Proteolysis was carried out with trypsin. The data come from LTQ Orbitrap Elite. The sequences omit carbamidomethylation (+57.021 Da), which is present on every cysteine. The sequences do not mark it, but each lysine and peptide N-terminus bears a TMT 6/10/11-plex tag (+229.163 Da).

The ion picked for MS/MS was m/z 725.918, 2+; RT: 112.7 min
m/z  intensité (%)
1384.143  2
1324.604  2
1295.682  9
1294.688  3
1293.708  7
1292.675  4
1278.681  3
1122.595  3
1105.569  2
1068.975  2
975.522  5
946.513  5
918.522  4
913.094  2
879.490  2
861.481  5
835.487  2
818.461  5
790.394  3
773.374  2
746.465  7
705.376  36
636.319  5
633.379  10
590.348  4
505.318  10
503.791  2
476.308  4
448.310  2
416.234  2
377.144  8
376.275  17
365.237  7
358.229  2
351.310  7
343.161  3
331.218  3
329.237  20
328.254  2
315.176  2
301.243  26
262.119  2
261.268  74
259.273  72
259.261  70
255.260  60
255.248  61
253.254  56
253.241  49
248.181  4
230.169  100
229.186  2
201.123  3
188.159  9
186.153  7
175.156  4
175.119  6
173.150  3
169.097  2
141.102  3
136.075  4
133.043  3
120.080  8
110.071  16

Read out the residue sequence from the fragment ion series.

Charge 2+ and m/z 725.918 put the neutral mass of the precursor at 1449.821 Da.

y fragments, read from the C-terminus, starting with one water and one proton (19.018):
y1 376.275: +357.257 = K(+229.16)
y2 505.318: +129.043 = E
y3 633.379: +128.061 = Q
y4 746.465: +113.086 = L/I
y5 861.481: +115.016 = D
y6 975.522: +114.041 = N
y7 1122.595: +147.073 = F
From the last y ion to the intact peptide (MH+): 328.23 = V with the terminal +229.16

The b ions, taken from the N-terminus, build up from a proton (1.007):
b1 329.237: +328.230 = V with the terminal +229.16
b2 476.308: +147.071 = F
b3 590.348: +114.040 = N
b4 705.376: +115.028 = D
b5 818.461: +113.085 = L/I
b6 946.513: +128.052 = Q
Mass difference, last b ion to MH+ minus H2O: 486.31 = possibly E + K(+229.16)

The peptide comes out as VFNDLQEK, calculated mass 1449.823 Da. The mass differences alone cannot distinguish L from I.

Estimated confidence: almost certain, 99%
Fragment annotation:
376.275	y1
505.318	y2
633.379	y3
746.465	y4
861.481	y5
975.522	y6
1122.595	y7
329.237	b1
476.308	b2
590.348	b3
705.376	b4
818.461	b5
946.513	b6
1105.569	y7-NH3
301.243	a1
448.310	a2
918.522	a6
120.080	imm F
230.169	cleaved tag